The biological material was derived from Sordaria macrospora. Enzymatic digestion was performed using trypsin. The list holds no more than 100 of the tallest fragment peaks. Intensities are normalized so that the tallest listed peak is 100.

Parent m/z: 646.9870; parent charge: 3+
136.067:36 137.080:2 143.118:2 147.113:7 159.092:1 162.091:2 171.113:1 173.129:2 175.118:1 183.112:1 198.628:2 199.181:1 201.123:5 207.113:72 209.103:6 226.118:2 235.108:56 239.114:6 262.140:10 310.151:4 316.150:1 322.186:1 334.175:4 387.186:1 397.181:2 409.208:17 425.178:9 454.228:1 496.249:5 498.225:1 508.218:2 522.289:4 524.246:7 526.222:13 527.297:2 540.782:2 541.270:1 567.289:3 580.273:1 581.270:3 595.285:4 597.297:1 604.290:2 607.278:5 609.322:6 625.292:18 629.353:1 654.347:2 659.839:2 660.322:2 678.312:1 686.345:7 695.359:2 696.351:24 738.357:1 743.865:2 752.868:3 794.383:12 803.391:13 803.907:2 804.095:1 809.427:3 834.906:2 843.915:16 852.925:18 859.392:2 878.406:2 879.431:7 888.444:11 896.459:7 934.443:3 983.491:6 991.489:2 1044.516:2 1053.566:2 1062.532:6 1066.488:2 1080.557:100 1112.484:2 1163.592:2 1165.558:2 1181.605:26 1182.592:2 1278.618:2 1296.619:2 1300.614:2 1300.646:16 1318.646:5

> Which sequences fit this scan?
YAVTDAHTPSSISSIFDK, 99%

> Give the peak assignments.
143.12 = int(AV-CO), 147.11 = y1, 171.11 = int(AV), 173.13 = int(VT-CO), 183.11 = int(VT-H2O), 201.12 = int(VT), 207.11 = a2, 209.10 = int(AH), 235.11 = b2, 239.11 = int(HT), 262.14 = y2, 310.15 = int(AHT), 316.15 = int(VTD), 334.18 = b3, 387.19 = int(AVTD), 409.21 = y3, 425.18 = int(TDAH), 522.29 = y4, 540.78 = y10++, 609.32 = y5, 659.84 = y12++, 686.35 = y13-H2O++, 695.36 = y13++, 696.35 = y6, 743.87 = y14-H2O++, 752.87 = y14++, 794.38 = y15-H2O++, 803.39 = y15++, 843.92 = y16-H2O++, 852.93 = y16++, 859.39 = b8, 888.44 = y17++, 1080.56 = y10, 1163.59 = y11-H2O, 1181.61 = y11, 1300.65 = y12-H2O